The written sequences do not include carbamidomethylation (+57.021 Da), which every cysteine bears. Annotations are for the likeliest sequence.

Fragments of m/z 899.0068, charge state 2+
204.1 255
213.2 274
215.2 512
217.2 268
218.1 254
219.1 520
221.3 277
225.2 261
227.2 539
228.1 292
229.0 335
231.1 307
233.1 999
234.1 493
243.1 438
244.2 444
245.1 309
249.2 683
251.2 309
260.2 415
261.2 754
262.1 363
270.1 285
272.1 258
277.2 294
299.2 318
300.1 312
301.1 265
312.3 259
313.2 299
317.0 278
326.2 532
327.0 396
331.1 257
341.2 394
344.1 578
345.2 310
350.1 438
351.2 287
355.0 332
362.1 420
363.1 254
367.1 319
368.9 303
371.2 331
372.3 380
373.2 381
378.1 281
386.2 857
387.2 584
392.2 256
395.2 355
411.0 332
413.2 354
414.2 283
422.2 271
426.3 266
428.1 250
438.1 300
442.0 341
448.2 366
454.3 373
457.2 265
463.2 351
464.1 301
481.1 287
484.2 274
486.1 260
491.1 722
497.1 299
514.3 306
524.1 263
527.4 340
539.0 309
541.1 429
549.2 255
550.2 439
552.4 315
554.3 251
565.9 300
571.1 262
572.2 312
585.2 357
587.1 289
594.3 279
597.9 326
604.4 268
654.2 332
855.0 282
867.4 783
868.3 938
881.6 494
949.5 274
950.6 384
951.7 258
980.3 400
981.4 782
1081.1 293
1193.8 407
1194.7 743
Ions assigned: y8 = 867.4, y9 +I = 980.3, b2 +IT = 215.2, b3 +E = 344.1, b4 +F = 491.1, y2-H2O = 270.1
Rank 1: ITEFLNVIGAHNSLLR, high
Elemental formula: C81H133N23O23
Monoisotopic mass: 1795.9945 Da
Precursor error: +2.5 ppm
Explained intensity: 9%
From protein: Probable cell division protein WhiA (whiA, O06975)
Order taken from the database: I1-T2, L5-V7, G9-R16

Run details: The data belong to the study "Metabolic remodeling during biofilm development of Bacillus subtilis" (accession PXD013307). Organism(s): Bacillus subtilis subsp. subtilis NCIB 3610 = ATCC 6051 = DSM 10. The sample: strain: NCIB 3610; material: pellicle biofilm cells; time: 28 h. Enzymatic digestion was performed using trypsin. Precursors were fragmented using HCD. Low-resolution MS/MS; allow 0.5 m/z on fragment masses.